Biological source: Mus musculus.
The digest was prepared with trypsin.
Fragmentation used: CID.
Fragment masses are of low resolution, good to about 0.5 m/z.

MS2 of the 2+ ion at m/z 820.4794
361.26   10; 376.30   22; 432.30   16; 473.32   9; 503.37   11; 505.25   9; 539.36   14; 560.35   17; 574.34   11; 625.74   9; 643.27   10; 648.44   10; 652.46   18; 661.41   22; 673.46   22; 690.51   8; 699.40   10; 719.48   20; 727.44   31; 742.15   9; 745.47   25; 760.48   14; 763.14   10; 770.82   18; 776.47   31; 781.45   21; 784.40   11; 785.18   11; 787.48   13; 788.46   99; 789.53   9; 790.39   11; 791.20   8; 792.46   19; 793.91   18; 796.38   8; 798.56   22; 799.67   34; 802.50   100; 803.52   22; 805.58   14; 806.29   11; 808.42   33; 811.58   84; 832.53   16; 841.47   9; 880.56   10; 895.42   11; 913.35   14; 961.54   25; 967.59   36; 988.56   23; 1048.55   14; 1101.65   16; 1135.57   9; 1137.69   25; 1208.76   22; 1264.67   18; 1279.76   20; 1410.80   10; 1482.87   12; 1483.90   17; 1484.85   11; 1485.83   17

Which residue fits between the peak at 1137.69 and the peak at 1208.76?
The residue mass of alanine (A) is 71.04, which matches the gap of 71.07.

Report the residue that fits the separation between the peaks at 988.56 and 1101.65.
gap=113.09; residue=leucine or isoleucine (L/I); residue mass=113.08

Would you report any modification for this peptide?
Yes, this peptide carries a TMT 6/10/11-plex tag on the N-terminus and a TMT 6/10/11-plex tag on K11.

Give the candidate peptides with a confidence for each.
[+229.1629]-MAAGISVELYK[+229.1629] 0.99

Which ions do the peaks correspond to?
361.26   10 [b_1]; 376.30   22 [y_1]; 432.30   16 [b_2]; 473.32   9 [none]; 503.37   11 [b_3]; 505.25   9 [none]; 539.36   14 [y_2]; 560.35   17 [b_4]; 574.34   11 [none]; 625.74   9 [none]; 643.27   10 [none]; 648.44   10 [none]; 652.46   18 [y_3]; 661.41   22 [none]; 673.46   22 [b_5]; 690.51   8 [none]; 699.40   10 [none]; 719.48   20 [none]; 727.44   31 [none]; 742.15   9 [none]; 745.47   25 [none]; 760.48   14 [b_6]; 763.14   10 [none]; 770.82   18 [none]; 776.47   31 [none]; 781.45   21 [y_4]; 784.40   11 [none]; 785.18   11 [none]; 787.48   13 [none]; 788.46   99 [none]; 789.53   9 [none]; 790.39   11 [none]; 791.20   8 [none]; 792.46   19 [none]; 793.91   18 [none]; 796.38   8 [none]; 798.56   22 [none]; 799.67   34 [none]; 802.50   100 [none]; 803.52   22 [none]; 805.58   14 [none]; 806.29   11 [none]; 808.42   33 [none]; 811.58   84 [p-H2O²⁺]; 832.53   16 [none]; 841.47   9 [b_7-H2O]; 880.56   10 [y_5]; 895.42   11 [none]; 913.35   14 [none]; 961.54   25 [none]; 967.59   36 [y_6]; 988.56   23 [b_8]; 1048.55   14 [none]; 1101.65   16 [b_9]; 1135.57   9 [none]; 1137.69   25 [y_8]; 1208.76   22 [y_9]; 1264.67   18 [b_10]; 1279.76   20 [y_10]; 1410.80   10 [none]; 1482.87   12 [none]; 1483.90   17 [none]; 1484.85   11 [none]; 1485.83   17 [none]

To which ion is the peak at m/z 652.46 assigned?
What appears at m/z 652.46 is y_3, namely the last 3 residues (LYK), charge 1+.

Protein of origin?
Retinoid-inducible serine carboxypeptidase (Scpep1, Q920A5), residues 172 to 182.

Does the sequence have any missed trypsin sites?
None were missed.